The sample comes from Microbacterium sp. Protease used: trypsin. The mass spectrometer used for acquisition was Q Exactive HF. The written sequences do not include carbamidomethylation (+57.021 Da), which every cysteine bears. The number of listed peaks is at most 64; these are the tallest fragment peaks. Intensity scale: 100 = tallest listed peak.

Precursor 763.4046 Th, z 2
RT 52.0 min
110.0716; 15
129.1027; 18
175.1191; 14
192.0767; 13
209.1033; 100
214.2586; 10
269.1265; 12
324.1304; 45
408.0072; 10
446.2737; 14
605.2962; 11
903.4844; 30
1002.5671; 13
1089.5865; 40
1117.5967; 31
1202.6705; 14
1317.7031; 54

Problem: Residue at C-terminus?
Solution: Arginine, R.

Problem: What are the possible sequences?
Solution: AHDLSVTQLDSALR [0.99]

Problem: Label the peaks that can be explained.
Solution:
209.1033 b2
1317.7031 y12
324.1304 b3
1089.5865 y10
903.4844 y8
110.0716 imm(H)
175.1191 y1
446.2737 y4
1202.6705 y11
1002.5671 y9
605.2962 b6-H2O

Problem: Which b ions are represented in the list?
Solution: b2 and b3.

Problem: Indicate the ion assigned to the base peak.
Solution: What appears at m/z 209.1033 is b2, namely the first 2 residues (AH), charge 1+.